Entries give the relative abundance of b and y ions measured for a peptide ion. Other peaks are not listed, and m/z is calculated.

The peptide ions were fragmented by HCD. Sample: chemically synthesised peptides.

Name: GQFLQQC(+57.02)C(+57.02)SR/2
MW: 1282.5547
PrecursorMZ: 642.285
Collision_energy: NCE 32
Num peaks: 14
175.119 8 y1
186.087 91 b2
262.151 8 y2
333.156 49 b3
419.668 4 y6^2+
422.182 14 y3
446.240 7 b4
476.210 5 y7^2+
549.745 2 y8^2+
582.212 33 y4
710.271 60 y5
838.329 100 y6
951.414 57 y7
1098.482 61 y8

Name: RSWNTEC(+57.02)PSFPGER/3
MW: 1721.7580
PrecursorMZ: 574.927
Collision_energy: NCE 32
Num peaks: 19
175.119 8 y1
229.622 8 y4^2+
244.140 2 b2
323.159 3 b5^2+
361.183 4 y3
387.680 3 b6^2+
395.198 21 y7^2+
430.220 6 b3
458.236 53 y4
475.213 8 y8^2+
544.263 19 b4
605.304 18 y5
645.310 24 b5
692.336 21 y6
774.353 68 b6
789.389 100 y7
934.384 23 b7
949.420 21 y8
1118.468 2 b9

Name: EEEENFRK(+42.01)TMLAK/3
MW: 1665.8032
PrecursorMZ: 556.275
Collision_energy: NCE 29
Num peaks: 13
147.113 15 y1
218.150 15 y2
259.092 9 b2
331.234 8 y3
445.268 19 y7^2+
462.274 8 y4
518.802 39 y8^2+
563.322 7 y5
575.824 70 y9^2+
640.345 72 y10^2+
704.866 100 y11^2+
733.428 4 y6
769.388 12 y12^2+